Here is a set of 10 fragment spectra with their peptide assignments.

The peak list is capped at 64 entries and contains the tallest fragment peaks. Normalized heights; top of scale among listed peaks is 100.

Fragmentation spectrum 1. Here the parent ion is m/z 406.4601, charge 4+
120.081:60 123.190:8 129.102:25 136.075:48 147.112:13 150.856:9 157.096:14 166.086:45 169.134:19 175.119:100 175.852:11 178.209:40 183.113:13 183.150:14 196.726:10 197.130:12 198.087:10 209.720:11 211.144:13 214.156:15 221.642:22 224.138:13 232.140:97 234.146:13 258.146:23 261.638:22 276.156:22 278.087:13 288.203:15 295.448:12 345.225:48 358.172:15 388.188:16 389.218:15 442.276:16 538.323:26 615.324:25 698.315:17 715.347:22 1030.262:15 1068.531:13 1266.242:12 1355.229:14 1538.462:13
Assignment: SPHFFVHTNNPIGR (confidence 90%)
Precursor error: -0.0 ppm; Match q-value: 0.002; Order not shown by the fragments: S1-V6, H7-N10
Labelled peaks: 175.119 [y1], 232.140 [y2], 345.225 [y3], 442.276 [y4], 221.642 [y4 2+], 715.347 [b6], 157.096 [a2], 120.081 [imm(F)]

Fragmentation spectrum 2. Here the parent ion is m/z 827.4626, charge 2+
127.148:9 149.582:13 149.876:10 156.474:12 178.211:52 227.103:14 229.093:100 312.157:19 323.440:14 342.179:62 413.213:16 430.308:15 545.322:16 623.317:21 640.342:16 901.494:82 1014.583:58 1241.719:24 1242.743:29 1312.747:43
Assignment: NNLANLLGGIEDVALK (confidence 90%)
Precursor error: +0.6 ppm; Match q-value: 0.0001; Protein: Eukaryotic translation initiation factor 3 subunit K (LOC113497375, A0A7E5VWI8); Position in protein: 154-169; Order not shown by the fragments: N5-L6, G8-E11, V13-K16
Labelled peaks: 430.308 [y4], 545.322 [y5], 901.494 [y9], 1014.583 [y10], 1241.719 [y12], 1312.747 [y13], 229.093 [b2], 342.179 [b3], 413.213 [b4], 640.342 [b6], 623.317 [b6-NH3]

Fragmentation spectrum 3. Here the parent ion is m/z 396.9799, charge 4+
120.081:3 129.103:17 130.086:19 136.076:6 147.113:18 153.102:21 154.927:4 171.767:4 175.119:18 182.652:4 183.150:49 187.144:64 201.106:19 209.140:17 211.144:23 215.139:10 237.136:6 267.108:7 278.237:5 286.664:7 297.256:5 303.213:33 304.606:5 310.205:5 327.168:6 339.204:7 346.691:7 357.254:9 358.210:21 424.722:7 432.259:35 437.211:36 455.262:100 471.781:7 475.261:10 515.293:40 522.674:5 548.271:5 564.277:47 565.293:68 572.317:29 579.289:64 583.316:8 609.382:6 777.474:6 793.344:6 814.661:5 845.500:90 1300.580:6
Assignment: HVLLRPEPAPGDKR (confidence 99%)
Precursor error: +0.6 ppm; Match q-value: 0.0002; Order not shown by the fragments: H1-V2, L3-R5, P6-E7, G11-D12
Labelled peaks: 175.119 [y1], 303.213 [y2], 475.261 [y4], 572.317 [y5], 286.664 [y5 2+], 237.136 [b2], 310.205 [b5 2+], 845.500 [b7], 471.781 [b8 2+], 209.140 [a2]

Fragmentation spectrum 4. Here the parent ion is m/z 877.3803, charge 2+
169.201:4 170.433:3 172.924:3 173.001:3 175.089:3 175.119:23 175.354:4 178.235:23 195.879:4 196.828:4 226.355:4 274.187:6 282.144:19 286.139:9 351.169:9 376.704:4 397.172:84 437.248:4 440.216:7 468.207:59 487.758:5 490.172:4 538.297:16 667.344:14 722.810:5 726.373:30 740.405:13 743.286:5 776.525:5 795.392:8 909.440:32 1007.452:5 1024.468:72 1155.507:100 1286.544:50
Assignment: (-17.03)-QAVDAMMDNQETYVR (confidence 99%)
Precursor error: +0.8 ppm; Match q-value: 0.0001; Order not shown by the fragments: Q1-V3
Labelled peaks: 175.119 [y1], 274.187 [y2], 437.248 [y3], 538.297 [y4], 667.344 [y5], 795.392 [y6], 909.440 [y7], 1024.468 [y8], 1155.507 [y9], 1286.544 [y10], 282.144 [b3], 397.172 [b4], 468.207 [b5], 440.216 [a5], 286.139 [int. AVD]

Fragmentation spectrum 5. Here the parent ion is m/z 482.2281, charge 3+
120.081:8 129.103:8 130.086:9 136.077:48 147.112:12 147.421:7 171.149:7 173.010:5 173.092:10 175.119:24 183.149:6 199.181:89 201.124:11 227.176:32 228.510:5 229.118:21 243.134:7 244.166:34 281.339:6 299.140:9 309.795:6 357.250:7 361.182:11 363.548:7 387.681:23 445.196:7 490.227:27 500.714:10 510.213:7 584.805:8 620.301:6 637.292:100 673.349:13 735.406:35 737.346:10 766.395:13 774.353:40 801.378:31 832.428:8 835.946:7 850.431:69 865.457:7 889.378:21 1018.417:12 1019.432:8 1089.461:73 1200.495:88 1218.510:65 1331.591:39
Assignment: LLEAEDHFEGER (confidence 99%)
Precursor error: -0.4 ppm; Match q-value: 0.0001; Order not shown by the fragments: G10-E11
Labelled peaks: 175.119 [y1], 361.182 [y3], 490.227 [y4], 637.292 [y5], 774.353 [y6], 387.681 [y6 2+], 889.378 [y7], 445.196 [y7 2+], 1018.417 [y8], 1089.461 [y9], 1218.510 [y10], 1331.591 [y11], 227.176 [b2], 500.714 [y8-H2O 2+], 1200.495 [y10-H2O], 199.181 [a2], 243.134 [int. LE], 120.081 [imm(F)]

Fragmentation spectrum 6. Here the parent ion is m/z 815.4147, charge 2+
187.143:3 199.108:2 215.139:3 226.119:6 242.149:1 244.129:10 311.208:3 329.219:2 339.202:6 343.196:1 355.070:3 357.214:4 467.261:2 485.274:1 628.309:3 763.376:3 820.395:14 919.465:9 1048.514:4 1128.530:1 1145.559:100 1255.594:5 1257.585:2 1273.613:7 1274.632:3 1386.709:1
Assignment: AATLQPEVGGPSEAFR (confidence 90%)
Precursor error: -0.6 ppm; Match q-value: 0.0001; Protein: Nuclear pore complex protein Nup160 (LOC113501404, A0A7E5WC87); Position in protein: 733-748; Order not shown by the fragments: A1-T3, G10-R16
Labelled peaks: 763.376 [y7], 820.395 [y8], 919.465 [y9], 1048.514 [y10], 1145.559 [y11], 1273.613 [y12], 1386.709 [y13], 244.129 [b3], 357.214 [b4], 485.274 [b5], 1128.530 [y11-NH3], 628.309 [y12-H2O 2+], 226.119 [b3-H2O], 339.202 [b4-H2O], 467.261 [b5-H2O], 329.219 [a4], 187.143 [int. TL-CO], 215.139 [int. TL], 242.149 [int. LQ], 343.196 [int. TLQ]

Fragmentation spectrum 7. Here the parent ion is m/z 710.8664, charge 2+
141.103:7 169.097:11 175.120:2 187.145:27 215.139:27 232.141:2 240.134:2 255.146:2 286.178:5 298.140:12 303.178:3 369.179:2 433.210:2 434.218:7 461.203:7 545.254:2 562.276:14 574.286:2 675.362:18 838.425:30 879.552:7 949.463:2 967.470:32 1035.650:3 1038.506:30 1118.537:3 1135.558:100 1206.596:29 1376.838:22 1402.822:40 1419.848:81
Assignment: TLAPAEYIQMAGR (confidence 99%)
Precursor error: +0.1 ppm; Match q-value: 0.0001; Protein: Helicase SKI2W (LOC113499093, A0A7E5W3N4); Position in protein: 687-699; Order not shown by the fragments: T1-L2
Labelled peaks: 175.120 [y1], 232.141 [y2], 303.178 [y3], 434.218 [y4], 562.276 [y5], 675.362 [y6], 838.425 [y7], 967.470 [y8], 1038.506 [y9], 1135.558 [y10], 1206.596 [y11], 215.139 [b2], 286.178 [b3], 545.254 [y5-NH3], 949.463 [y8-H2O], 187.145 [a2], 141.103 [int. AP-CO], 169.097 [int. AP], 240.134 [int. APA], 298.140 [int. PAE], 369.179 [int. APAE], 461.203 [int. PAEY], 574.286 [int. PAEYI]

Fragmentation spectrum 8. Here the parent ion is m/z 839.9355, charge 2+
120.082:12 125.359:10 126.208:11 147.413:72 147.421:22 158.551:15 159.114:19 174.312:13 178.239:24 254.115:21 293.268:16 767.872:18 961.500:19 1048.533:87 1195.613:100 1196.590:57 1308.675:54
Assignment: SPSVIFSQSSELLER (confidence 90%)
Precursor error: -0.5 ppm; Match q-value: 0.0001; Order not shown by the fragments: S1-V4, Q8-R15
Labelled peaks: 961.500 [y8], 1048.533 [y9], 1195.613 [y10], 1308.675 [y11], 254.115 [b3-H2O], 120.082 [imm(F)]

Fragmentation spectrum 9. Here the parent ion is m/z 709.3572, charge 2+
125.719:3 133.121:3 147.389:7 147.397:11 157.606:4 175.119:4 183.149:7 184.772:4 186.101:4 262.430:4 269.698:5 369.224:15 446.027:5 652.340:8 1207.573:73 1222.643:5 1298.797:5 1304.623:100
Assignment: LPPENNTPGEPPR (confidence 90%)
Precursor error: +0.1 ppm; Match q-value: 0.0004; Protein: Uncharacterized protein LOC113493035 (LOC113493035, A0A7E5VE98); Position in protein: 1475-1487; Order not shown by the fragments: P3-T7, P8-E10
Labelled peaks: 175.119 [y1], 369.224 [y3], 652.340 [y6], 1207.573 [y11], 1304.623 [y12], 183.149 [a2]

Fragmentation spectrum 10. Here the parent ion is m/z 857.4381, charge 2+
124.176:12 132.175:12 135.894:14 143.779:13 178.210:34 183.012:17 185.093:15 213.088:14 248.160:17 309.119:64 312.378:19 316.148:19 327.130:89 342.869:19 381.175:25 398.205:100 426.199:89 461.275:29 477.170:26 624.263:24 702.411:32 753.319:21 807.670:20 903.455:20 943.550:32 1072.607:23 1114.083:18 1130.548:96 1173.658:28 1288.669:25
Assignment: (-17.03)-QTNVDTELQLQNVTK (confidence 99%)
Precursor error: +2.1 ppm; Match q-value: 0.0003; Protein: E3 ubiquitin-protein ligase (LOC113494377, A0A7E5VJM2); Position in protein: 357-371; Order not shown by the fragments: Q1-T2, L8-Q9, L10-Q11, N12-V13, T14-K15
Labelled peaks: 248.160 [y2], 461.275 [y4], 702.411 [y6], 943.550 [y8], 1072.607 [y9], 1173.658 [y10], 1288.669 [y11], 213.088 [b2], 327.130 [b3], 426.199 [b4], 309.119 [b3-H2O], 624.263 [b6-H2O], 753.319 [b7-H2O], 185.093 [a2], 398.205 [a4], 316.148 [int. VDT]

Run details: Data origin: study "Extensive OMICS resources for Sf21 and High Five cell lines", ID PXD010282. Organisms in this study: Spodoptera frugiperda and Trichoplusia ni. enzyme=trypsin. The peak lists were processed by MaxQuant, which moves fragments of known charge to their 1+ m/z.